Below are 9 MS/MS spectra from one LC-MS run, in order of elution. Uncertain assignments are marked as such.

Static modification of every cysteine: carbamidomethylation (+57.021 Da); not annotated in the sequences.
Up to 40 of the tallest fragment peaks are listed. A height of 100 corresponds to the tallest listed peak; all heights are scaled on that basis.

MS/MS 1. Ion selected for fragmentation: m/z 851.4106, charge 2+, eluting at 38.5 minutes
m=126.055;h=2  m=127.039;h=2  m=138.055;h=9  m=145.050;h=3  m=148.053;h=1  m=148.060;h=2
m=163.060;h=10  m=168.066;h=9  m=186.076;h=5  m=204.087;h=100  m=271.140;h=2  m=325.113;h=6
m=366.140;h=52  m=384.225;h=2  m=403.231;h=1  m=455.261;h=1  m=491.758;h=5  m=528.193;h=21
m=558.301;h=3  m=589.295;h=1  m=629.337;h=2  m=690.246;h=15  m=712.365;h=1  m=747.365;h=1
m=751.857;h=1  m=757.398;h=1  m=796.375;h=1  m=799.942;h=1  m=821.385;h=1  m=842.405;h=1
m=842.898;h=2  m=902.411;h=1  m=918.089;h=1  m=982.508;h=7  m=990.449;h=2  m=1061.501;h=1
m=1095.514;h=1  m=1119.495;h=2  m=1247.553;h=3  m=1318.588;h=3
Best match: AQALAQEDQSAGEVER
How sure: good, 90%
Backbone bonds with an ion: 9 of 15
Precursor neutral mass: 1700.807 Da
Stretches of unproven order: A1-Q2, D8-Q9, S10-A11, G12-E13, V14-R16
Interpreted peaks: {"y3 +VER": 403.231, "y5 +GE": 589.295, "y7 +SA": 747.365, "y9 +DQ": 990.449, "y10 +E": 1119.495, "y11 +Q": 1247.553, "y12 +A": 1318.588, "y14(2+) +AL": 751.857, "b3 +AQA": 271.140, "b4 +L": 384.225, "b5 +A": 455.261, "b7 +QE": 712.365, "b11-H2O": 1095.514, "parent-H2O(2+)": 842.405, "parent-NH3(2+)": 842.898}

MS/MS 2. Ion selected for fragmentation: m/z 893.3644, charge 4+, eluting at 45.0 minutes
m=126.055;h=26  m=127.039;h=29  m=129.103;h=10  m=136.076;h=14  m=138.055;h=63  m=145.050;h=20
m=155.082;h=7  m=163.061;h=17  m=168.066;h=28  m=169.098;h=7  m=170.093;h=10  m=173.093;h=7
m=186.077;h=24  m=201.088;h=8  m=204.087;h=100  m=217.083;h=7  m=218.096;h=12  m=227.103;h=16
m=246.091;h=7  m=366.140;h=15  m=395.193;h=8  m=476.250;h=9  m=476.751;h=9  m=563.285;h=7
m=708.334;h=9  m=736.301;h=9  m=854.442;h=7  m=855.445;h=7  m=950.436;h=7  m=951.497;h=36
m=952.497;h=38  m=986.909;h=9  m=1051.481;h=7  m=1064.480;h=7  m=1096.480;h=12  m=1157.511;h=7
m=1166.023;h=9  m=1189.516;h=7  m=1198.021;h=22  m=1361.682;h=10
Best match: NMYSGGENVQMNGDTPHDGGHGGGGHGDCEELQR as its M+1 isotope
How sure: speculative, 15%
Could also be: NMYSGGENVQMN(+0.98)GDTPHDGGHGGGGHGDCEELQR - speculative, 10%; anything else - fair, 75%
Precursor neutral mass: 3569.428 Da (M+1 peak)
Interpreted peaks (best match): {"b2 +NM": 246.091, "a2": 218.096, "Imm-Y": 136.076}

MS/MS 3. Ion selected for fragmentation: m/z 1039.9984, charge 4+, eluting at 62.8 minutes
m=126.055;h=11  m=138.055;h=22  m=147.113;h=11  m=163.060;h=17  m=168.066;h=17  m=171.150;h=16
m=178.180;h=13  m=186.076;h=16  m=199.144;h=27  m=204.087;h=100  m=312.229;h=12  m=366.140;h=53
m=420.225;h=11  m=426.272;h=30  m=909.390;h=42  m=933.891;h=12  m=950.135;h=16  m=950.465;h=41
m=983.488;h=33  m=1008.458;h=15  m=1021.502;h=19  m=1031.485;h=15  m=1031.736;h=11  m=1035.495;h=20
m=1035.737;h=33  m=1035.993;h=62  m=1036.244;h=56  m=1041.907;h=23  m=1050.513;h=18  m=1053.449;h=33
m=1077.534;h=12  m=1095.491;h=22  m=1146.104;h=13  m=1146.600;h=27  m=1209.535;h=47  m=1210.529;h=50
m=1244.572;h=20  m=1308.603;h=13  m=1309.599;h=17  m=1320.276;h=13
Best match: VVLNPVNAGQPLHASSHQLVDNPGCN(+0.98)EVNSVNCNTSWK
How sure: tentative, 50%
Could also be: VVLNPVNAGQPLHASSHQLVDNPGCNEVN(+0.98)SVNCNTSWK - speculative, 10%; VVLNPVN(+0.98)AGQPLHASSHQLVDNPGCNEVNSVNCNTSWK - speculative, 5%; VVLNPVNAGQPLHASSHQLVDN(+0.98)PGCNEVNSVNCNTSWK - speculative, 5%; anything else - speculative, 30%
Precursor neutral mass: 4155.964 Da
Interpreted peaks (best match): {"y1 +K": 147.113, "y3 +SW": 420.225, "y7": 909.390, "y8 +V": 1008.458, "y9 +S": 1095.491, "y10 +N": 1209.535, "y11 +V": 1308.603, "y16(2+)": 933.891, "y34(3+)": 1244.572, "y36(3+) +LN": 1320.276, "b2 +VV": 199.144, "b3 +L": 312.229, "b4 +N": 426.272, "b22(2+)": 1146.104, "b27(3+)": 950.465, "b28(3+) +V": 983.488, "b29(3+) +N": 1021.502, "b30(3+) +S": 1050.513, "a2": 171.150, "parent-H2O(4+)": 1035.495, "parent-NH3(4+)": 1035.737, "parent-NH3(4+) 13C": 1035.993, "parent-NH3(4+) 13C2": 1036.244, "b22(2+) 13C": 1146.600, "y10 13C": 1210.529, "y11 13C": 1309.599}

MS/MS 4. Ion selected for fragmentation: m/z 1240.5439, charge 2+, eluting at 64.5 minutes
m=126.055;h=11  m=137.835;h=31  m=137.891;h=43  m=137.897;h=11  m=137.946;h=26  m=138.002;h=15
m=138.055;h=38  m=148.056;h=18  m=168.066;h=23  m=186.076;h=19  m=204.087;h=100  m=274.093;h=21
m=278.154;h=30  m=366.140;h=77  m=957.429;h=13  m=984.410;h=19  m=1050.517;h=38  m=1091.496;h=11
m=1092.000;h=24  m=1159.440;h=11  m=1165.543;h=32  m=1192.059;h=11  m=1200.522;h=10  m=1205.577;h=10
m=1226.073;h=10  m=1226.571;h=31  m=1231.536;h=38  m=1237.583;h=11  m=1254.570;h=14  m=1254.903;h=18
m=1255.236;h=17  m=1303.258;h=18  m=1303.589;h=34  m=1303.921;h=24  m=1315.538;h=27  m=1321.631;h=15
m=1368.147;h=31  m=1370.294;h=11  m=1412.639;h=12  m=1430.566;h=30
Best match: HTQESCETWGVN(+0.98)GETGTLVDMK
How sure: tentative, 60%
Could also be: anything else - tentative, 40%
Precursor neutral mass: 2479.073 Da
Interpreted peaks: {"y2 +MK": 278.154, "y10": 1050.517, "y11 +N(+0.98)": 1165.543, "y13 +GV": 1321.631, "b9": 1159.440, "b11 +GV": 1315.538, "b12 +N(+0.98)": 1430.566, "parent-H2O(2+)": 1231.536}

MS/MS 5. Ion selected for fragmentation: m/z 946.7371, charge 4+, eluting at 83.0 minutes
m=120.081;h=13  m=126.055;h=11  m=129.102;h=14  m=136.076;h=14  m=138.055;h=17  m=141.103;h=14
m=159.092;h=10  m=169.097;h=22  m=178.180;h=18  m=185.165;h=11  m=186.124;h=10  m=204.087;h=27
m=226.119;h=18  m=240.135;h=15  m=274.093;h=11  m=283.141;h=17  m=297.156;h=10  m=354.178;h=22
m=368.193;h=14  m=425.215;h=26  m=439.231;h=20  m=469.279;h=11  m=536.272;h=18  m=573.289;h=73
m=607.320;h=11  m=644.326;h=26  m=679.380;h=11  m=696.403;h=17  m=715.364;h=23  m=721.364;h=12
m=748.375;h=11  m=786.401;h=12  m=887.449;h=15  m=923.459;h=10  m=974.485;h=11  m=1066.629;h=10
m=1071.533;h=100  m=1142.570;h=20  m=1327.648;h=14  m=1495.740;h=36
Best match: no confident match
Precursor neutral mass: 3782.919 Da

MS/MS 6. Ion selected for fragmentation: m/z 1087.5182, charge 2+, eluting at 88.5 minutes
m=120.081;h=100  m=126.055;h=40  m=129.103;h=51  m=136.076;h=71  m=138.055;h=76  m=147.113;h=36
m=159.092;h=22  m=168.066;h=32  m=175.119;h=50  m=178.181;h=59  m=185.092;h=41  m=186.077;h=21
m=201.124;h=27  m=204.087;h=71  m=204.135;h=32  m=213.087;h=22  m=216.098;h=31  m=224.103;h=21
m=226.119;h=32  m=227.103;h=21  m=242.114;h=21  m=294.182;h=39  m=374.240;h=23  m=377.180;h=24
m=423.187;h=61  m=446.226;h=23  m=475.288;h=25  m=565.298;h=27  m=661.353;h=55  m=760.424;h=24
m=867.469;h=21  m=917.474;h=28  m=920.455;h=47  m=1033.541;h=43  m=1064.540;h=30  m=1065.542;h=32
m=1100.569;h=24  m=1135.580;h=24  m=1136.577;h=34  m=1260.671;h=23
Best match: QSFTGHISDINAVSFFPSGY
How sure: tentative, 55%
Could also be: anything else - tentative, 45%
Precursor neutral mass: 2173.022 Da
Interpreted peaks: {"y4": 423.187, "b2 +QS": 216.098, "Imm-F": 120.081, "Imm-Y": 136.076}

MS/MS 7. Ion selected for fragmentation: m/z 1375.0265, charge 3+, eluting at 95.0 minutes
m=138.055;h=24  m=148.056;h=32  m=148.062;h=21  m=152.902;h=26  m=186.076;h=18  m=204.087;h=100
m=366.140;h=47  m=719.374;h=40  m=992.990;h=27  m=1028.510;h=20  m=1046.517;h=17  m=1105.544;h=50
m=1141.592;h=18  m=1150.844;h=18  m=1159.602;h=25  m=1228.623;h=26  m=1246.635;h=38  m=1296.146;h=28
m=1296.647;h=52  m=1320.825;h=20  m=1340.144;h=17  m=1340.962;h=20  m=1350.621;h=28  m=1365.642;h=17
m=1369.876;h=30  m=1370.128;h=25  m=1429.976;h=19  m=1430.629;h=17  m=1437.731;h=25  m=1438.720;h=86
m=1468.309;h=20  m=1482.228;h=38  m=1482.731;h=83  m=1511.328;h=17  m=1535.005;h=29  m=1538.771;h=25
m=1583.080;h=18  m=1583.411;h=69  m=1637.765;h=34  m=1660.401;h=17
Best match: TWAVSSVDTVLSPTSPGNLPQPESFSPPSSISNIAFYNK as its M+1 isotope
How sure: speculative, 30%
Could also be: TWAVSSVDTVISPTSPGNLPQPESFSPPSSISNIAFYNK as its M+1 isotope - speculative, 30%; anything else - tentative, 40%
Precursor neutral mass: 4122.058 Da (M+1 peak)
Interpreted peaks (best match): {"y13": 1437.731, "y13(2+)": 719.374, "y18(2+)": 992.990, "y20(2+) +PQ": 1105.544, "y24(2+)": 1296.146, "y27(2+) +PTS": 1438.720, "y28(2+) +S": 1482.228, "y29(2+) +L": 1538.771, "b10": 1046.517, "b11 +L": 1159.602, "b12 +S": 1246.635, "b10-H2O": 1028.510, "b11-H2O": 1141.592, "b12-H2O": 1228.623, "y24(2+) 13C": 1296.647, "y28(2+) 13C": 1482.731}

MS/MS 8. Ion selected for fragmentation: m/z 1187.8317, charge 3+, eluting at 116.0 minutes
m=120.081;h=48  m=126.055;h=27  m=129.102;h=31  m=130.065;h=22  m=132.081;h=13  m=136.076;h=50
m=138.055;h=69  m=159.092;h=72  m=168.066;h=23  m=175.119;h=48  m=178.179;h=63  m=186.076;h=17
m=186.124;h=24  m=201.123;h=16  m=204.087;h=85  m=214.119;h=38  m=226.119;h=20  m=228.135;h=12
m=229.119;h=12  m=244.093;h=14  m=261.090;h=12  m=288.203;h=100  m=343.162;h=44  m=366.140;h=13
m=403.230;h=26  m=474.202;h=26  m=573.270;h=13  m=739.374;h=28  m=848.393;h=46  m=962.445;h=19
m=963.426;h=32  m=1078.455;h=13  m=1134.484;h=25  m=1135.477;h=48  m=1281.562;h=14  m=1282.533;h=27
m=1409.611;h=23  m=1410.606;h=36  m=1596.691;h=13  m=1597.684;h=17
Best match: NVEMVEGNQGQMCINMEWGAFGDN(+0.98)GCLDDIR as its M+1 isotope
How sure: fair, 80%
Could also be: anything else - speculative, 20%
Precursor neutral mass: 3560.473 Da (M+1 peak)
Interpreted peaks: {"y1 +R": 175.119, "y2 +I": 288.203, "y3 +D": 403.230, "y7": 848.393, "y8 +N(+0.98)": 963.426, "y9 +D": 1078.455, "y10 +G": 1135.477, "y11 +F": 1282.533, "y13 +GA": 1410.606, "y14 +W": 1596.691, "b2 +NV": 214.119, "b3 +E": 343.162, "b4 +M": 474.202, "b5 +V": 573.270, "a2": 186.124, "int VE-CO": 201.123, "int IN": 228.135, "int VE": 229.119, "int EM": 261.090, "Imm-F": 120.081, "Imm-W": 159.092, "y14 13C": 1597.684}

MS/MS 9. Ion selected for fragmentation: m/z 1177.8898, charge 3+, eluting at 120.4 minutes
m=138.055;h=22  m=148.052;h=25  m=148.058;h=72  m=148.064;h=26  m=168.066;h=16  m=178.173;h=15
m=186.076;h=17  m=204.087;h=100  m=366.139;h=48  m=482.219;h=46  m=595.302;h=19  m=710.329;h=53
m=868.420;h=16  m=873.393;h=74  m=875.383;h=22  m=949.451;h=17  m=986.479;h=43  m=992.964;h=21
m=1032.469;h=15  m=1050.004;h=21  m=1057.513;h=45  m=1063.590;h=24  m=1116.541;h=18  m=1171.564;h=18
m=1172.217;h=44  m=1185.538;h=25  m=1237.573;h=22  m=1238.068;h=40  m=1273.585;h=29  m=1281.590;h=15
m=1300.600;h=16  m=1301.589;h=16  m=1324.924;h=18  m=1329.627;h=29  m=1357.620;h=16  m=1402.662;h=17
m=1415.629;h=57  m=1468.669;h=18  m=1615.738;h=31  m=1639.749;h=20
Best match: unknown
Precursor neutral mass: 3530.648 Da

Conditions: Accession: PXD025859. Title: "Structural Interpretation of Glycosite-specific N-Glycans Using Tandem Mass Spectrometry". The study develops StrucGP, an algorithm for interpreting site-specific N-glycan structures on intact glycopeptides from tandem mass spectra. Intact glycopeptides from mouse brain, Drosophila cells and a mixture of four standard glycoproteins were analysed, using different combinations of desalting and enrichment columns and exoglycosidase digestions (sialidase, fucosidase, hexosaminidase, galactosidase) to validate the structure assignments. Sample conditions: organism: Mus musculus; material: brain; treatment: untreated; extract: MAX glycopeptide enrichment. Proteins were digested with trypsin. Precursors were fragmented using HCD; instrument: Orbitrap Fusion Lumos.